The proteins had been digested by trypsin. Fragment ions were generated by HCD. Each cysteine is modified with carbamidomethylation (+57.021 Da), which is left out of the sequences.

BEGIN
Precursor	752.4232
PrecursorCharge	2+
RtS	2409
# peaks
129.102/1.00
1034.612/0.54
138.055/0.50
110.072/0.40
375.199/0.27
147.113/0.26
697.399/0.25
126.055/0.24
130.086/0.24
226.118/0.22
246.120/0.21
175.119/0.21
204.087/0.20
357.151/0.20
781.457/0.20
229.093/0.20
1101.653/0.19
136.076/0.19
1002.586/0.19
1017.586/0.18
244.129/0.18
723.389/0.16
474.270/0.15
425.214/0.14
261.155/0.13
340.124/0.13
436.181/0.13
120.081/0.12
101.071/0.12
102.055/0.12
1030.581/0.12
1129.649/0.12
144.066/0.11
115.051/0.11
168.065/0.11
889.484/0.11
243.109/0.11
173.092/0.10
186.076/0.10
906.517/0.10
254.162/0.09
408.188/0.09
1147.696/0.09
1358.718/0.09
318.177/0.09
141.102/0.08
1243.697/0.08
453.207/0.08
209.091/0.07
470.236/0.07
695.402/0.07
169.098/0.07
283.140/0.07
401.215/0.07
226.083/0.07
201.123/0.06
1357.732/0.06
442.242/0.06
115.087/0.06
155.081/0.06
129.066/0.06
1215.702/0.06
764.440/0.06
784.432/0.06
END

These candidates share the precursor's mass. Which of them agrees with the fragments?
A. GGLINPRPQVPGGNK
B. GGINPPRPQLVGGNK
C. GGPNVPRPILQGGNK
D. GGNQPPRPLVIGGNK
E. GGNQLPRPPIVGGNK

E, namely GGNQLPRPPIVGGNK. Matched b and y ions: 9 for A, 11 for B, 10 for C, 12 for D and 18 for E.

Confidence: 0.99
Peak identities:
y1: 147.113
y2: 261.155
y3: 318.177
y4: 375.199
y5: 474.270
y8: 781.457
y10: 1034.612
y11: 1147.696
y13^2: 695.402
b2: 115.051
b3: 229.093
b4: 357.151
b5: 470.236
b7: 723.389
b10: 1030.581
b11: 1129.649
b13: 1243.697
b14: 1357.732
y1-H2O: 129.102
y1-NH3: 130.086
y2-NH3: 244.129
y10-NH3: 1017.586
b4-NH3: 340.124
b5-NH3: 453.207
a5: 442.242
a10: 1002.586
a11: 1101.653
a13: 1215.702
immonium Q: 101.071